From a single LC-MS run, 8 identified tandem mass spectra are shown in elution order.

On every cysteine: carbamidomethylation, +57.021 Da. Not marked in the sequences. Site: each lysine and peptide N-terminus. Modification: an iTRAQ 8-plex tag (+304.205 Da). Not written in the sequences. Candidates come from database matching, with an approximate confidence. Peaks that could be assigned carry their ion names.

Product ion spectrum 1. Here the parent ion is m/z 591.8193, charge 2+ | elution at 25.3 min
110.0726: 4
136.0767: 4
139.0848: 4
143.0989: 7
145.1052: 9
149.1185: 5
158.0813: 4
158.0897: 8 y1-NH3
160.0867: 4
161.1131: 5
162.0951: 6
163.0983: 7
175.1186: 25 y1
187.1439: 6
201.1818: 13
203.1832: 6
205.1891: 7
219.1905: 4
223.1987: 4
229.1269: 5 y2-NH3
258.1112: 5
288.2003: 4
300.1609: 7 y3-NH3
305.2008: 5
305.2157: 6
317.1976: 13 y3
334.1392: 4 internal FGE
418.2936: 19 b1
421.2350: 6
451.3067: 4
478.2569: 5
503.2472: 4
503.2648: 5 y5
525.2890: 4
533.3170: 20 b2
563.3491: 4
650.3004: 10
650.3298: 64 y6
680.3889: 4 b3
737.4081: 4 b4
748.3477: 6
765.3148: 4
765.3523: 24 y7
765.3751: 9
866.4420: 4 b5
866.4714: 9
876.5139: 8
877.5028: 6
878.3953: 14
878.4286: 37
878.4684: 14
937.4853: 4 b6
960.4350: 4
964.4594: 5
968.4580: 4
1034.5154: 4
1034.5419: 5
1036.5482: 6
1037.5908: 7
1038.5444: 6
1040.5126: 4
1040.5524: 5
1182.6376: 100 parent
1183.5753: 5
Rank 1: IDFGEAAR [99%]

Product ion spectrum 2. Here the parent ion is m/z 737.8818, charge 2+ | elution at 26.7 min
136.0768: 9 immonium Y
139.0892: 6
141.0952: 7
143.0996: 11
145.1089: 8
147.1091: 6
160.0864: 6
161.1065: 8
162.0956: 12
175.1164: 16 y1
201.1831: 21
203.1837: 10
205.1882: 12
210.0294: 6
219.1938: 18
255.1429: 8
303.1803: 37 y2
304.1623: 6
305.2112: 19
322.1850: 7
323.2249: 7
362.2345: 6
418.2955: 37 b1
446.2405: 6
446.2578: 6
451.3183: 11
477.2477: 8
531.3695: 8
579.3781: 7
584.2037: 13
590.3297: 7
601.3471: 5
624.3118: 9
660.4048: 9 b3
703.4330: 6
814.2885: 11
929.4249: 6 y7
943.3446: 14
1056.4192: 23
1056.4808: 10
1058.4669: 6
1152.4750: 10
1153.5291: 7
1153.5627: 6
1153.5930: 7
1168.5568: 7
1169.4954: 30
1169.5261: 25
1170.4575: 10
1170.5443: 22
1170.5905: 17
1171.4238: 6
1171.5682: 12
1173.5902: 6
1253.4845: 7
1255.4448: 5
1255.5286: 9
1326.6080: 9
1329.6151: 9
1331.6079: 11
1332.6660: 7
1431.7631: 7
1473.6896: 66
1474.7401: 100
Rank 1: LQNFSYDQR [90%]

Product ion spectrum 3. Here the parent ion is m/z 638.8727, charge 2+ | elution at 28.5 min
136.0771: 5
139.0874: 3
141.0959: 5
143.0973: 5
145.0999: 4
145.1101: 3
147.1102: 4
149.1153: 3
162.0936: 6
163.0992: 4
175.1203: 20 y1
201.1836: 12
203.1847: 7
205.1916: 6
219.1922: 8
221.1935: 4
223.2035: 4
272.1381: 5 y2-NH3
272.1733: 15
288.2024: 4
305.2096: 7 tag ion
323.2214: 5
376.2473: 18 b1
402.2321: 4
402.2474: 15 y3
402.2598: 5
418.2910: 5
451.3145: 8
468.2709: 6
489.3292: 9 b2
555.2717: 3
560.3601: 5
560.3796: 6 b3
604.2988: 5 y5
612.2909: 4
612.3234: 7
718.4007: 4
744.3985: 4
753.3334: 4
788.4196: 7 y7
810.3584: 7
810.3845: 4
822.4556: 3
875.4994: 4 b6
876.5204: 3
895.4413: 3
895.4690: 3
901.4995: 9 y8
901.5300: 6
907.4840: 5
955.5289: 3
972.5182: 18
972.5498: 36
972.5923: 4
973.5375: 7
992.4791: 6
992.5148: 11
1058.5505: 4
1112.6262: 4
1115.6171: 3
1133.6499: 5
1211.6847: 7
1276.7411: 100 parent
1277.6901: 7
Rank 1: ALAISDLNR [99%]

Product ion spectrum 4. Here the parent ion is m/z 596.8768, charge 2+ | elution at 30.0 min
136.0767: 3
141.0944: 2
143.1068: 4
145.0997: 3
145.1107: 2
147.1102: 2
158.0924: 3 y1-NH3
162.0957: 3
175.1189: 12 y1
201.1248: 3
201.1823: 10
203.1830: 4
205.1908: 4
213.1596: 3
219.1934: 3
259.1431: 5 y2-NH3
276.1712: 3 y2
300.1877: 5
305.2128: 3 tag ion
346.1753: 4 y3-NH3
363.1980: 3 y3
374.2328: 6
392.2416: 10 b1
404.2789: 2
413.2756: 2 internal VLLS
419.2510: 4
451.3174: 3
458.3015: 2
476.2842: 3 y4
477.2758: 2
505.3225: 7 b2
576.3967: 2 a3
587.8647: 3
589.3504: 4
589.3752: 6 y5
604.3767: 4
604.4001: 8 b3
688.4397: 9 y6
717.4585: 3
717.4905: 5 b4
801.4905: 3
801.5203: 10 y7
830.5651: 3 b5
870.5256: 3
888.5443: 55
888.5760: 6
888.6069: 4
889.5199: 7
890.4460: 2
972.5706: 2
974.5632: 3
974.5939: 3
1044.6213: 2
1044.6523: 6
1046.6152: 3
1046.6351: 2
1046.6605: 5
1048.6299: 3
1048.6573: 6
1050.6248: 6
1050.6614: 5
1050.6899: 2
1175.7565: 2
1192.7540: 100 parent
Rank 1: SIVLLSTR [99%]

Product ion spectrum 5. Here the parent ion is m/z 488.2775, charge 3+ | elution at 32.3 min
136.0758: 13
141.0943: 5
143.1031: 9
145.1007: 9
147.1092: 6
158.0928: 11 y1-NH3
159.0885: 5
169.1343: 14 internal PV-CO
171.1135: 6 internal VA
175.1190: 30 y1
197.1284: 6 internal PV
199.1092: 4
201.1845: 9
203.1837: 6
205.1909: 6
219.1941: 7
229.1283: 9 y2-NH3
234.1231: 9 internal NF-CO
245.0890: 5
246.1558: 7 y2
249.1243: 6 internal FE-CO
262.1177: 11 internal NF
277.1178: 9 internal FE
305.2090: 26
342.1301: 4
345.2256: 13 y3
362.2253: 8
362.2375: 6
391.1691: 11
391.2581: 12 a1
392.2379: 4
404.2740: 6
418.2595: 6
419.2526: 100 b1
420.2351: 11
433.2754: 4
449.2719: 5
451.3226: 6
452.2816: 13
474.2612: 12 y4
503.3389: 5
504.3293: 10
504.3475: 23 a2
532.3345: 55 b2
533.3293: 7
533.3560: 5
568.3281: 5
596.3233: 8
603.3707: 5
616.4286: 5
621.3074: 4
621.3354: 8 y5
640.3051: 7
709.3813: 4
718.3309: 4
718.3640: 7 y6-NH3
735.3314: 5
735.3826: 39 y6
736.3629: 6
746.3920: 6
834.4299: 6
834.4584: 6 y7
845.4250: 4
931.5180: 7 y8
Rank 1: NLPVNFEVAR [99%]

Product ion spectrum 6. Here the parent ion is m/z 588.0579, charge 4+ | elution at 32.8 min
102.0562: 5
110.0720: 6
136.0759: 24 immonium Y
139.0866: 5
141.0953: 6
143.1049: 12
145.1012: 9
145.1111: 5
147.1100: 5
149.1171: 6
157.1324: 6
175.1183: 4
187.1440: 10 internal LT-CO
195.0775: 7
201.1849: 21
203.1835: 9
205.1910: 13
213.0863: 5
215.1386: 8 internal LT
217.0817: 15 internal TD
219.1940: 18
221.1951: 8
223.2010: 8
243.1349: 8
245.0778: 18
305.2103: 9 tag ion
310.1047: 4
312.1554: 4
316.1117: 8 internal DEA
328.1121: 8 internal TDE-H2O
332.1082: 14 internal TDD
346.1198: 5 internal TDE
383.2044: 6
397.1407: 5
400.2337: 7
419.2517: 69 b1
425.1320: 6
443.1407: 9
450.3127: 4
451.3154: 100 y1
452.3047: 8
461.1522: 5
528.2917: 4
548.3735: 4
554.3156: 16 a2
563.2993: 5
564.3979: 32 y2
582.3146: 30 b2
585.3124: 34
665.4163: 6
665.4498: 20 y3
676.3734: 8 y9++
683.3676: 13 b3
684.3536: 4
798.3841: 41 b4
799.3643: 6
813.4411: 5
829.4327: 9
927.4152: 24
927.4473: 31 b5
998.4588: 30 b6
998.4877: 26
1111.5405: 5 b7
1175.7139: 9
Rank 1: NYTDEAIETDDLTIK [99%]

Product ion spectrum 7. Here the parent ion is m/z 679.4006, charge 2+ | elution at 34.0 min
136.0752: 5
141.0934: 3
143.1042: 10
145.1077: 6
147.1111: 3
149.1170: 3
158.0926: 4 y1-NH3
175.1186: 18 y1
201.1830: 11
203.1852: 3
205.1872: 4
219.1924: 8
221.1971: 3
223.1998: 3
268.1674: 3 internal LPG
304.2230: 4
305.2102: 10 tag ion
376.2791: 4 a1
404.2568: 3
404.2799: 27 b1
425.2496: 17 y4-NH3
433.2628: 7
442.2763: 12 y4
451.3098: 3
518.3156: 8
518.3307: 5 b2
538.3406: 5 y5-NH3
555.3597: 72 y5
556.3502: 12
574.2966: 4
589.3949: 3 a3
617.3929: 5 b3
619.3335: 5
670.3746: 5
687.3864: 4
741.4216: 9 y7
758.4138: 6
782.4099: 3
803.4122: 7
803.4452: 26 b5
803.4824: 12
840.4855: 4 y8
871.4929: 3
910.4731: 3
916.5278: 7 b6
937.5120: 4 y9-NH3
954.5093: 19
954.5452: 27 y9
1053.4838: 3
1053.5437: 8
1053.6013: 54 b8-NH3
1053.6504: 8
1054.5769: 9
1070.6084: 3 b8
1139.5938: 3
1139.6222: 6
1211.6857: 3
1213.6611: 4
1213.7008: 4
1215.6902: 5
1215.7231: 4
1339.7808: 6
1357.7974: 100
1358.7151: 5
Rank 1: VNVADLPGLR [99%]

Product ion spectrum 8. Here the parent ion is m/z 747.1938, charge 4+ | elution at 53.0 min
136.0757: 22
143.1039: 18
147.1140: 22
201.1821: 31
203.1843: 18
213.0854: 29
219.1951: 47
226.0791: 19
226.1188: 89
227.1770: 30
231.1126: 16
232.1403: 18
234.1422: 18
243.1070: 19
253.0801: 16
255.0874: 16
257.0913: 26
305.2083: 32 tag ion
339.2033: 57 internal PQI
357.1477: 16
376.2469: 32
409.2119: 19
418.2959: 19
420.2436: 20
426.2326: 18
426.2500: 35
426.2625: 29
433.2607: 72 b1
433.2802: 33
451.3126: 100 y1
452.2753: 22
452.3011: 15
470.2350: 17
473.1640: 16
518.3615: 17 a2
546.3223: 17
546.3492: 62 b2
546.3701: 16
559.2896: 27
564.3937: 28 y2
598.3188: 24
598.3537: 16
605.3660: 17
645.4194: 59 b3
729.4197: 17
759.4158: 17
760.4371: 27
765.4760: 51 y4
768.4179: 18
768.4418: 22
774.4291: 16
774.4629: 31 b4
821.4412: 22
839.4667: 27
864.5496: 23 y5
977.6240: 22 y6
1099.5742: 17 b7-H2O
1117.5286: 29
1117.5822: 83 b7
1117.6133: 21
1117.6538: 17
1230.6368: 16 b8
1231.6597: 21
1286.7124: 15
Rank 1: QIVENNDIIILTPQILVNSLK [90%]

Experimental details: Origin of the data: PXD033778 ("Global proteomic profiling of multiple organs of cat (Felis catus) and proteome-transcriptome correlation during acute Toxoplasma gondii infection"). Organism of origin: Felis catus. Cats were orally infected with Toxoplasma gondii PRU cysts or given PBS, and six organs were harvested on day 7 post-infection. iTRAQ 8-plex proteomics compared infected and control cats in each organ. The sample: time: 7 days post-infection. The digesting enzyme was trypsin. These spectra were measured on TripleTOF 5600.